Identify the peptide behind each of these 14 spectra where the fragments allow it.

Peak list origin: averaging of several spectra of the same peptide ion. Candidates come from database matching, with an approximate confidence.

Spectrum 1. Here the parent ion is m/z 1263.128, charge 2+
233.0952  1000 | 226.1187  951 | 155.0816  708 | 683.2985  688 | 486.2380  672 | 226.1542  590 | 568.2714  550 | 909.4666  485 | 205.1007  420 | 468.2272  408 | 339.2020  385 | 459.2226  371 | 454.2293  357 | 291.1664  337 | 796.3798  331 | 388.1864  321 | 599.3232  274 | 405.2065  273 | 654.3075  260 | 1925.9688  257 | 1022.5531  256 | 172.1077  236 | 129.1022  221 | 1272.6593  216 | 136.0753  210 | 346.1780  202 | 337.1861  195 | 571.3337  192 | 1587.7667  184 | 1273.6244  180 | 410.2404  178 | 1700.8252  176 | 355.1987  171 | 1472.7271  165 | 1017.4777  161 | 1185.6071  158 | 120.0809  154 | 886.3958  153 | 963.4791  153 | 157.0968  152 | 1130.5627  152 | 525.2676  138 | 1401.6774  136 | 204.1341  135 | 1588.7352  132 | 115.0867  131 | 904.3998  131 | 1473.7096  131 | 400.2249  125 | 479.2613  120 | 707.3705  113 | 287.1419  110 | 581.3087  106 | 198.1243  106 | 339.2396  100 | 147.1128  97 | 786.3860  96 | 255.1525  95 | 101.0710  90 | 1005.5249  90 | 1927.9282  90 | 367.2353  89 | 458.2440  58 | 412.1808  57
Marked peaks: 147.11 y(1) +K | 204.13 y(2) +G | 291.17 y(3) +S | 405.21 y(4) +N | 568.27 y(5) +Y | 683.30 y(6) +D | 796.38 y(7) +I | 909.47 y(8) +L | 1022.55 y(9) +I | 1185.61 y(10) +Y | 1272.66 y(11) +S | 1401.68 y(12) +E | 1472.73 y(13) +A | 1587.77 y(14) +D | 1700.83 y(15) +I | 233.10 b(2) +TM | 346.18 b(3) +I | 599.32 b(6) +PGV | 129.10 y(1)-H2O | 388.19 y(4)-NH3 | 1005.52 y(9)-NH3 | 581.31 b(6)-H2O | 205.10 a(2) | 571.33 a(6) | 155.08 internal PG | 157.10 internal GV | 367.24 internal IPGV | 136.08 Y immonium | 1473.71 y(13) iso1
Proposed sequence: TMIPGVPQ[+0.9840]IDAESYILIDYNSGK
Assignment confidence: 99%
Intensity explained: 52%

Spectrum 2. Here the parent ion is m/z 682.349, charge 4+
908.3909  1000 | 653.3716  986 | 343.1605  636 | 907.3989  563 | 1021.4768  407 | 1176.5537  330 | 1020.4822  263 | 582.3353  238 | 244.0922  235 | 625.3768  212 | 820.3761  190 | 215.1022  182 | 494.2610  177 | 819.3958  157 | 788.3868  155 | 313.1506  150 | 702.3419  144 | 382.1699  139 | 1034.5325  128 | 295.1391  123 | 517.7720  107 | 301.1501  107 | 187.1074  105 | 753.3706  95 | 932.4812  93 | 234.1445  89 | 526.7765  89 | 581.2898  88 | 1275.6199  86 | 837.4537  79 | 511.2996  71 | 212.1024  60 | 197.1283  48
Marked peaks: 234.14 y(2) +SK | 494.26 y(4) +PY | 581.29 y(5) +S | 819.40 y(7) +HT | 932.48 y(8) +I | 1176.55 y(10) +N[+0.9840]E | 1275.62 y(11) +V | 702.34 y(13)++ +GA | 788.39 y(15)++ +AT | 511.30 b(5) | 582.34 b(6) +A | 653.37 b(7) +A | 837.45 b(9) +PS | 526.78 b(11)++ +QS | 1034.53 b(11)-H2O | 517.77 b(11)-H2O++ | 625.38 a(7) | 187.11 internal SV | 197.13 internal PV | 215.10 internal VN[+0.9840] | 295.14 internal PSQ-H2O | 301.15 internal ATGA | 313.15 internal PSQ | 343.16 internal GAVN[+0.9840]
Proposed sequence: SRAPVAAPSQSVATGAVN[+0.9840]EIHTSPYSK
Assignment confidence: 99%
Intensity explained: 61%

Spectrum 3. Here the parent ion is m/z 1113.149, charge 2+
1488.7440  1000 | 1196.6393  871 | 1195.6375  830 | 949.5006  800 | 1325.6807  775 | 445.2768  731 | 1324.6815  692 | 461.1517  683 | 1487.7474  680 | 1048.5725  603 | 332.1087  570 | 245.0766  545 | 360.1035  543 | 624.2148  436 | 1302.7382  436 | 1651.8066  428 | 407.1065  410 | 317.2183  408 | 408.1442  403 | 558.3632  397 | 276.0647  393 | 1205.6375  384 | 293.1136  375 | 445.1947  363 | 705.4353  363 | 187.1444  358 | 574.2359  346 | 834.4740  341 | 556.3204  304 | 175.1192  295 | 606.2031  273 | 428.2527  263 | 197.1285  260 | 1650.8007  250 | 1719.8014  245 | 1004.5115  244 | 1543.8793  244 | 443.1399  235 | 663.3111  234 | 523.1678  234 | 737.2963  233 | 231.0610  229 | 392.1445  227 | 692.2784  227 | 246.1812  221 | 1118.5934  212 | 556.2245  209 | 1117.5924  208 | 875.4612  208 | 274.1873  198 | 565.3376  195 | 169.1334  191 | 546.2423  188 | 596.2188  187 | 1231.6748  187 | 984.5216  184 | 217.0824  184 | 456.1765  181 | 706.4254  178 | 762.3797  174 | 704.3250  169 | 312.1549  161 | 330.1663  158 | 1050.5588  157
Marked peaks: 1302.74 y(12) | 1543.88 y(15) +GAL | 565.34 b(6)-H2O
Proposed sequence: TPLLSAVGALPTLLTAQVAFNK
Assignment confidence: 60%

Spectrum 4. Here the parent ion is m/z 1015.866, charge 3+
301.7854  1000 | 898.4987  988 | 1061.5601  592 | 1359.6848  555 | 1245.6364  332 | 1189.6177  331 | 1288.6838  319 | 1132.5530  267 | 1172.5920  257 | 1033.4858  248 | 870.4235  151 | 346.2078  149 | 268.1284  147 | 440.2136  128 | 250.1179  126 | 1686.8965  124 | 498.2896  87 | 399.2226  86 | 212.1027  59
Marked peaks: 346.21 y(3) +AQK | 898.50 y(8) | 1061.56 y(9) +Y | 1189.62 y(10) +Q | 1288.68 y(11) +V | 1686.90 y(15) | 870.42 b(8) | 1033.49 b(9) +Y | 1132.55 b(10) +V | 1245.64 b(11) +I | 1359.68 b(12) +N | 1172.59 y(10)-NH3 | 212.10 internal NP | 399.22 internal PSTL | 440.21 internal PLND | 498.29 internal PSTLV
Proposed sequence: TC[+57.0215]RPGNALYVINPSTLVQYPLNDIAQK
Assignment confidence: 90%
Intensity explained: 79%

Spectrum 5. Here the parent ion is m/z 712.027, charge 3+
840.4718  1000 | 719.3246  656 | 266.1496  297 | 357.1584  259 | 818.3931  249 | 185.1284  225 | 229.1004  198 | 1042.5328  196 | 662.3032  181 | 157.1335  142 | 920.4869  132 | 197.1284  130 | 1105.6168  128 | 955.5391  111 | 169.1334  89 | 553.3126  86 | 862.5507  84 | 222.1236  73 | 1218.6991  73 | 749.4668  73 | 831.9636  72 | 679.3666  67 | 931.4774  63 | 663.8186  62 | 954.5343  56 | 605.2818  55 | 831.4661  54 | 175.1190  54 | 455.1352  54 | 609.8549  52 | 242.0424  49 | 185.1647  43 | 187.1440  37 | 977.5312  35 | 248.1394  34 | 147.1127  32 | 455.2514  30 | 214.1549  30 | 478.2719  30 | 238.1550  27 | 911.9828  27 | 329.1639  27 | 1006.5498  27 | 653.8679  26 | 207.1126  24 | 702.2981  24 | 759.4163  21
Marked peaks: 175.12 y(1) +R | 605.28 y(6) | 662.30 y(7) +G | 719.32 y(8) +G | 818.39 y(9) +V | 931.48 y(10) +I | 840.47 y(17)++ | 920.49 y(18)++ +C[+57.0215] | 455.14 b(3) +T[+79.9663]LC[+57.0215] | 702.30 y(8)-NH3 | 831.47 y(17)-H2O++ | 831.96 y(17)-NH3++ | 197.13 b(2)-H3PO4 | 357.16 b(3)-H3PO4 | 1006.55 b(9)-H3PO4 | 1105.62 b(10)-H3PO4 | 553.31 b(10)-H3PO4++ | 1218.70 b(11)-H3PO4 | 609.85 b(11)-H3PO4++ | 679.37 precursor-H3PO4+++
Proposed sequence: T[+79.9663]LC[+57.0215]PSLRPVVIVGGGGQMGR
Assignment confidence: 90%
Intensity explained: 62%

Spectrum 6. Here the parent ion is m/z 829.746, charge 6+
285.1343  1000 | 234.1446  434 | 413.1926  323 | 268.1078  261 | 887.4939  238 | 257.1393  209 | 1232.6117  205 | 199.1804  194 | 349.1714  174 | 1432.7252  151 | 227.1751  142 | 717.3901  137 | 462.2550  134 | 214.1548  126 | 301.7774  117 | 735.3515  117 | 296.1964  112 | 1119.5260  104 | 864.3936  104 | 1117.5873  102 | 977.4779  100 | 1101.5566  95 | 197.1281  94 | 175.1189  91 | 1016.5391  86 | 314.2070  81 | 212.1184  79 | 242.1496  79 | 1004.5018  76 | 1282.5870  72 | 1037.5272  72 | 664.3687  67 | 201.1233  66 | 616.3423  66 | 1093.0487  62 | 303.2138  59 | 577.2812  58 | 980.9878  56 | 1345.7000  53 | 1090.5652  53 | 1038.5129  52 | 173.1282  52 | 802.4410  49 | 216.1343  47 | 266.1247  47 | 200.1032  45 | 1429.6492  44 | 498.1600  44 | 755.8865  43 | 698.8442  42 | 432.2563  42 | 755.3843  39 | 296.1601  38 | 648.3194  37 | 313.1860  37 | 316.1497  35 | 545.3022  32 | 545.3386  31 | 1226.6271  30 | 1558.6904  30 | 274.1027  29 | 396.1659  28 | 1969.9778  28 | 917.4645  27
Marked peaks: 234.14 y(2) +SK | 349.17 y(3) +D | 462.26 y(4) +I | 577.28 y(5) +D | 648.32 y(6) +A | 735.35 y(7) +S | 864.39 y(8) +E | 977.48 y(9) +L | 1090.57 y(10) +L | 980.99 y(18)++ | 1037.53 y(19)++ +L | 1101.56 y(20)++ +Q | 216.13 y(2)-H2O | 316.15 y(6)-NH3++ | 274.10 internal SAD | 413.19 internal FHQ
Proposed sequence: TQKPTLEQLTC[+57.0215]EGAYRDNPTALFHQLC[+57.0215]GDRPATLLLESADIDSK
Assignment confidence: 90%
Intensity explained: 28%

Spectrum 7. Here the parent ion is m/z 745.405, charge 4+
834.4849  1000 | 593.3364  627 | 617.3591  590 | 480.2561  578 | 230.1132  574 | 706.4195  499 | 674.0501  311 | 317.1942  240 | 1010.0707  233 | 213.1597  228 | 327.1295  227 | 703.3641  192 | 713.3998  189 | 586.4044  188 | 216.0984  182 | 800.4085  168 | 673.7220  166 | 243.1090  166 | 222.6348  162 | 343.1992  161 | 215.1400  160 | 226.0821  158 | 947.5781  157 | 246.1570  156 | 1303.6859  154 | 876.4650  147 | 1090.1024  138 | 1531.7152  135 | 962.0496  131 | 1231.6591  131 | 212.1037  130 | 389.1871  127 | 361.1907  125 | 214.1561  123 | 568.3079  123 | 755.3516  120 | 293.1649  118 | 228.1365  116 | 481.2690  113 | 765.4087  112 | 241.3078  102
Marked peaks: 246.16 y(2) +AR | 317.19 y(3) +A | 480.26 y(4) +Y | 593.34 y(5) +L | 706.42 y(6) +L | 834.48 y(7) +Q | 947.58 y(8) +L | 1090.10 y(19)++ | 230.11 b(2) +TQ | 343.20 b(3) +I | 800.41 b(7) | 212.10 b(2)-H2O | 216.10 internal SQ | 389.19 internal PAGY
Proposed sequence: TQIESQLPAGYKPVYLN[+0.9840]QLQLLYAAR
Assignment confidence: 90%
Intensity explained: 50%

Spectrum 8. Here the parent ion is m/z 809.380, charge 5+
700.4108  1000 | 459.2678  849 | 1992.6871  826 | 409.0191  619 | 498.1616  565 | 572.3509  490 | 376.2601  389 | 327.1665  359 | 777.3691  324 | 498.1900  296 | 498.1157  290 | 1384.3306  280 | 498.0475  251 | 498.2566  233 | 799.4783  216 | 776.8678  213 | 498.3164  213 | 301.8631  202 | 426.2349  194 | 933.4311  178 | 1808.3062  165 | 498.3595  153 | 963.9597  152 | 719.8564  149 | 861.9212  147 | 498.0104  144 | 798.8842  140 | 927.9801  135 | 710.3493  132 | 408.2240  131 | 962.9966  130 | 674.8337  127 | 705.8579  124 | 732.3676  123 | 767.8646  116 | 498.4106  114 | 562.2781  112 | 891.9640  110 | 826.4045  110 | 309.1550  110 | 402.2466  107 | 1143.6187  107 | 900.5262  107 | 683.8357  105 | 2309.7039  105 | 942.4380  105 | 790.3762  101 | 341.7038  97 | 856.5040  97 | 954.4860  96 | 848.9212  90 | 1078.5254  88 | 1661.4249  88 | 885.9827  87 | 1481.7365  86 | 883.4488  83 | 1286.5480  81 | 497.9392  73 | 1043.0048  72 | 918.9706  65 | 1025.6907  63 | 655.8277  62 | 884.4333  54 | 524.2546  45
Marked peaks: 402.25 y(3) +QVR | 459.27 y(4) +G | 572.35 y(5) +L | 700.41 y(6) +Q | 799.48 y(7) +V | 900.53 y(8) +T | 1143.62 y(10) +DQ | 710.35 b(8)-H3PO4
Proposed sequence: T[+79.9663]PTTVNGGTVHFKGEVVNAAC[+57.0215]AVDAGS[+79.9663]VDQTVQLGQVR
Assignment confidence: 45%
Runners-up: T[+79.9663]PTTVNGGT[+79.9663]VHFKGEVVNAAC[+57.0215]AVDAGSVDQTVQLGQVR (5%)

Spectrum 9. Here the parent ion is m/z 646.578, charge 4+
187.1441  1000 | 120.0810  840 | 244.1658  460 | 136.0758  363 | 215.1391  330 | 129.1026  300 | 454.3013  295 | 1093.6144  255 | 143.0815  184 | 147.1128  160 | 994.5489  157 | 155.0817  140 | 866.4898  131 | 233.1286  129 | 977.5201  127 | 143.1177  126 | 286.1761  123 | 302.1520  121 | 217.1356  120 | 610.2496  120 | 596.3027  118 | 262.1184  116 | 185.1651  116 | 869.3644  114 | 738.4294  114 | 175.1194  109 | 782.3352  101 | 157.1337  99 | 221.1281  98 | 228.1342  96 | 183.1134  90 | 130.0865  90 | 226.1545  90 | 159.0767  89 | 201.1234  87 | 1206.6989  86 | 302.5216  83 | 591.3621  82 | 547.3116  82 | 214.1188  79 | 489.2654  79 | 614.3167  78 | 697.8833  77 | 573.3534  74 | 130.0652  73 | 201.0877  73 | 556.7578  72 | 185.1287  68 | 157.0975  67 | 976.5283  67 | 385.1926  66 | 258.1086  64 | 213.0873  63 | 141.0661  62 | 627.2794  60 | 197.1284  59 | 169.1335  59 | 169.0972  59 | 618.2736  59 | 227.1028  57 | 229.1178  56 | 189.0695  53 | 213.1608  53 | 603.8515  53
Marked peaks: 147.11 y(1) +K | 244.17 y(2) +P | 454.30 y(4) +PL | 591.36 y(5) +H | 738.43 y(6) +F | 866.49 y(7) +Q | 994.55 y(8) +Q | 1093.61 y(9) +V | 547.31 y(9)++ | 1206.70 y(10) +I | 603.85 y(10)++ | 697.88 y(12)++ +GM | 215.14 b(2) +TI | 286.18 b(3) +A | 614.32 b(7) | 129.10 y(1)-H2O | 130.09 y(1)-NH3 | 226.15 y(2)-H2O | 977.52 y(8)-NH3 | 489.27 y(8)-NH3++ | 197.13 b(2)-H2O | 596.30 b(7)-H2O | 187.14 a(2) | 143.08 internal AA | 155.08 internal GP | 157.13 internal IA-CO | 185.13 internal IA | 185.17 internal IV-CO | 189.07 internal GM | 201.09 internal AE | 213.16 internal IV | 214.12 internal AAA | 228.13 internal VQ | 258.11 internal AEG | 302.15 internal GMI | 120.08 F immonium | 136.08 Y immonium
Proposed sequence: TIAAAEGPYGEEGMIVQQFHPLPK
Assignment confidence: 99%
Intensity explained: 75%

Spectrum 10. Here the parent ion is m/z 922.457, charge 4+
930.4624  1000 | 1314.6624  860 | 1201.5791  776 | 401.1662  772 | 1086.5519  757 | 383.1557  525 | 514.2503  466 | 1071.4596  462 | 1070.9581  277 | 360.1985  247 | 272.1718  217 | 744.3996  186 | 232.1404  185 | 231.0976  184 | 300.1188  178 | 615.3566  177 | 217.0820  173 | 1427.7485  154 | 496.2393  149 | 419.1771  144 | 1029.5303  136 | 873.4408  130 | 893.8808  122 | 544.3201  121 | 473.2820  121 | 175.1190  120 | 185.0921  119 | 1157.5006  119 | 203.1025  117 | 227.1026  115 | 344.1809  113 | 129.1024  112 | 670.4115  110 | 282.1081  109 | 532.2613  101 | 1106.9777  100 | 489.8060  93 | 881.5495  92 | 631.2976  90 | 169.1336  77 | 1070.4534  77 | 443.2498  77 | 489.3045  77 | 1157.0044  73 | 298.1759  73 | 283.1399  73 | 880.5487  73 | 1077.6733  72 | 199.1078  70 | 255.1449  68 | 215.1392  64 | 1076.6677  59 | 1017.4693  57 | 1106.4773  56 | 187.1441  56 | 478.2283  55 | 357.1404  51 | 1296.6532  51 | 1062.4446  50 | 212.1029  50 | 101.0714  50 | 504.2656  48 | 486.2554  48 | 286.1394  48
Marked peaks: 175.12 y(1) +R | 272.17 y(2) +P | 631.30 y(6) | 893.88 y(16)++ | 1070.96 y(19)++ +PEQ | 1106.48 y(20)++ +A | 1157.00 y(21)++ +T | 231.10 b(2) +TE | 344.18 b(3) +L | 443.25 b(4) +V | 670.41 b(6) +KV | 880.55 b(8) +PL | 489.30 b(9)++ +P | 1076.67 b(10) +V | 255.14 y(2)-NH3 | 1062.44 y(19)-NH3++ | 203.10 a(2) | 101.07 Q immonium | 489.81 b(9)++ iso1 | 1071.46 y(19)++ iso1 | 1077.67 b(10) iso1 | 1106.98 y(20)++ iso1 | 1157.50 y(21)++ iso1
Proposed sequence: TELVKVPLPVVAQTAPEQPEENNADN[+0.9840]RDNGGMPR
Assignment confidence: 40%
Runners-up: TELVKVPLPVVAQTAPEQPEENN[+0.9840]ADNRDNGGMPR (15%); TELVKVPLPVVAQTAPEQPEEN[+0.9840]NADNRDNGGMPR (15%); TELVKVPLPVVAQTAPEQPEENNADNRDN[+0.9840]GGMPR (15%)

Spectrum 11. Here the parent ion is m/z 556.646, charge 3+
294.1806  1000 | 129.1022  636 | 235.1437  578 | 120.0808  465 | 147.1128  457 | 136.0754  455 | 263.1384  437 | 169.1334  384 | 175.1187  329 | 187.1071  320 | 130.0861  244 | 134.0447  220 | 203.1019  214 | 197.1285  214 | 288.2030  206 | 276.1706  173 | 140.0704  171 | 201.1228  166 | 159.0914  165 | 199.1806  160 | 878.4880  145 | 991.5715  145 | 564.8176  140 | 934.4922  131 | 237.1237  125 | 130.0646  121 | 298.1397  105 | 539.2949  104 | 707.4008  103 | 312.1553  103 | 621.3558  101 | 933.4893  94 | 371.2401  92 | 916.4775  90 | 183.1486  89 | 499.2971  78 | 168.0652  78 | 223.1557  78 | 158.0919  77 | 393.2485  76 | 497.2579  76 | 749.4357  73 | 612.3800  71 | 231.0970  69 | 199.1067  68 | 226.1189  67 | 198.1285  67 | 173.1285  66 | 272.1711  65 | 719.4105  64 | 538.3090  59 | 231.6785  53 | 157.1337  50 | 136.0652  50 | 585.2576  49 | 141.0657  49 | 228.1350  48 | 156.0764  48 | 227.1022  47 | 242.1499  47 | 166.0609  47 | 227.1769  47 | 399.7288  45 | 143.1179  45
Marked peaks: 175.12 y(1) +R | 371.24 y(3) +PV | 499.30 y(4) +Q | 612.38 y(5) +I | 749.44 y(6) +H | 878.49 y(7) +E | 991.57 y(8) +L | 564.82 y(9)++ +H | 621.36 y(10)++ +L | 719.41 y(12)++ +PV | 231.10 b(2) +TE | 158.09 y(1)-NH3 | 203.10 a(2)
Proposed sequence: TEPVLHLEHIQPVR
Assignment confidence: 99%
Intensity explained: 15%

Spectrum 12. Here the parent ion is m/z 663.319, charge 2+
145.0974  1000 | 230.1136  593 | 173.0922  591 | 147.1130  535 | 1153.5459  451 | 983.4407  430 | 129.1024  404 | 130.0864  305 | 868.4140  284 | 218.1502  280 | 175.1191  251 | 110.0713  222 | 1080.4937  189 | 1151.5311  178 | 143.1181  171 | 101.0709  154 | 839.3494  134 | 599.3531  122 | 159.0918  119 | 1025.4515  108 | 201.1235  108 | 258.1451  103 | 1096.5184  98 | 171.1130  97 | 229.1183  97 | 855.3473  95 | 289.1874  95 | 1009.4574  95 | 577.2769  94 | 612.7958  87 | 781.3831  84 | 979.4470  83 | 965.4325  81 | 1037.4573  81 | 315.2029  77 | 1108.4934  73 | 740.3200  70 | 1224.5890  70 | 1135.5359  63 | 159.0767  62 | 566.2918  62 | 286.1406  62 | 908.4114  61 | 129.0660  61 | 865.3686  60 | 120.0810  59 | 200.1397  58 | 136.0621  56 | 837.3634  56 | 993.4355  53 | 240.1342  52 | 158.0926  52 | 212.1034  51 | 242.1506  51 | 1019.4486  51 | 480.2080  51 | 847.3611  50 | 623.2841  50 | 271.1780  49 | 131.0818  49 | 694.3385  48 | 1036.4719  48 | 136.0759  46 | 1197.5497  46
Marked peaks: 147.11 y(1) +K | 218.15 y(2) +A | 289.19 y(3) +A | 983.44 y(10) | 1096.52 y(11) +L | 1153.55 y(12) +G | 577.28 y(12)++ | 1224.59 y(13) +A | 612.80 y(13)++ | 173.09 b(2) +TA | 230.11 b(3) +G | 480.21 b(5) +LD[+21.9819] | 839.35 b(9) | 1037.46 b(11) +PT | 1108.49 b(12) +A | 129.10 y(1)-H2O | 130.09 y(1)-NH3 | 200.14 y(2)-H2O | 201.12 y(2)-NH3 | 271.18 y(3)-H2O | 965.43 y(10)-H2O | 1135.54 y(12)-H2O | 212.10 b(3)-H2O | 1019.45 b(11)-H2O | 145.10 a(2) | 1009.46 a(11) | 1080.49 a(12) | 129.07 internal AG | 143.12 internal GL-CO | 171.11 internal GL | 242.15 internal AGL | 101.07 Q immonium
Proposed sequence: TAGLDSSQGPTAAK with a sodium ion in place of a proton (+21.982 Da) (unlocalised)
Assignment confidence: 99%

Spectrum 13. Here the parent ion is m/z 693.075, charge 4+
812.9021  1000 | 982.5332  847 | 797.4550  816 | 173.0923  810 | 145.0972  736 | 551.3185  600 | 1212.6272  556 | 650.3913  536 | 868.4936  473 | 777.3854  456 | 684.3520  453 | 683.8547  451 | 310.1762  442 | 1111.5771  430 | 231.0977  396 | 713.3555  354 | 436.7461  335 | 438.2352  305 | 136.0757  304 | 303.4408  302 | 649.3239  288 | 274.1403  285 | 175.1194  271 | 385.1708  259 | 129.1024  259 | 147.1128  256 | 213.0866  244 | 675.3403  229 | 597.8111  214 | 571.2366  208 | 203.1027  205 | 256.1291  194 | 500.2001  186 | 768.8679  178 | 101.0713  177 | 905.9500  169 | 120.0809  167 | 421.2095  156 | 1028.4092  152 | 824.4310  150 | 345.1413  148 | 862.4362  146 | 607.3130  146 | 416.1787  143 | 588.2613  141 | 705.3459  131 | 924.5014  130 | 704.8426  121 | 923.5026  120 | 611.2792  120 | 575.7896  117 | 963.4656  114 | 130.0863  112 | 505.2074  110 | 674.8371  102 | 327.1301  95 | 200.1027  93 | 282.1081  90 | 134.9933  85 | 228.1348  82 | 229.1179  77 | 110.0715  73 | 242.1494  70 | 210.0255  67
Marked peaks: 175.12 y(1) +R | 436.75 y(6)++ | 575.79 y(8)++ +YD | 649.32 y(9)++ +F | 713.36 y(10)++ +Q | 777.39 y(11)++ +Q | 812.90 y(12)++ +A | 862.44 y(13)++ +V | 905.95 y(14)++ +S | 963.47 y(15)++ +D | 505.21 b(5) | 704.84 y(10)-NH3++ | 768.87 y(11)-NH3++ | 1028.41 b(11)-H2O | 327.13 internal GGPD | 101.07 Q immonium | 110.07 H immonium | 120.08 F immonium | 136.08 Y immonium | 705.35 y(10)-NH3++ iso1
Proposed sequence: TGSC[+57.0215]VQGGPDSVAQQFYDYRIQHR
Assignment confidence: 90%
Intensity explained: 27%

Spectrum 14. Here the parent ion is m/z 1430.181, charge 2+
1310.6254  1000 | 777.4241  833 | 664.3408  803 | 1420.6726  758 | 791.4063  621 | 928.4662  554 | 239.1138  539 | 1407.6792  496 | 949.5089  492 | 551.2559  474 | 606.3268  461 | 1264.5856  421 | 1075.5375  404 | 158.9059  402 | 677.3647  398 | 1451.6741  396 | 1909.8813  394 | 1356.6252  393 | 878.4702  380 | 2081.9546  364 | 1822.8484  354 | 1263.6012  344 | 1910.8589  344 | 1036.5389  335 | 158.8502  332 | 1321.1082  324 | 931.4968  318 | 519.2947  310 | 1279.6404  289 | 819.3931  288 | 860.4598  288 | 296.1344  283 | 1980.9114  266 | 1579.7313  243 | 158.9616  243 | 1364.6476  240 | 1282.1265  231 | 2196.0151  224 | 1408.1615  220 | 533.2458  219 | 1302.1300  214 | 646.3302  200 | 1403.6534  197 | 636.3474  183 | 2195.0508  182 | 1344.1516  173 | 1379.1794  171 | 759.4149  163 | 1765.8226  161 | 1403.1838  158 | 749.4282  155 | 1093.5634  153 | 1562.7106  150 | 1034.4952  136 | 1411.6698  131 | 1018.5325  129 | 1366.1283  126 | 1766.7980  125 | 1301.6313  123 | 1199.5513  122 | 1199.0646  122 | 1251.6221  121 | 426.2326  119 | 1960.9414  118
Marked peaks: 519.29 y(5) | 606.33 y(6) +S | 677.36 y(7) +A | 791.41 y(8) +N | 928.47 y(9) +H | 1075.54 y(10) +F | 1263.60 y(12) +GM | 1364.65 y(13) +T | 1451.67 y(14) +S | 1766.80 y(16) +WQ[+0.9840] | 1910.86 y(18) +SG | 2196.02 y(21) +LTA | 239.11 b(2) +TH | 296.13 b(3) +G | 551.26 b(6) +PSA | 664.34 b(7) +L | 777.42 b(8) +L | 878.47 b(9) +T | 949.51 b(10) +A | 1036.54 b(11) +S | 1093.56 b(12) +G | 1279.64 b(13) +W | 1199.55 b(24)++ | 1562.71 y(15)-H2O | 1302.13 y(26)-H2O++ | 533.25 b(6)-H2O | 646.33 b(7)-H2O | 759.41 b(8)-H2O | 860.46 b(9)-H2O | 931.50 b(10)-H2O | 1018.53 b(11)-H2O | 1579.73 b(16)-NH3 | 636.35 a(7) | 749.43 a(8) | 1264.59 y(12) iso1
Proposed sequence: THGPSALLTASGWQ[+0.9840]STGMFHNASGMLAK
Assignment confidence: 98%
Intensity explained: 59%

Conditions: Sample organism: Escherichia coli. Peptides were fragmented with HCD.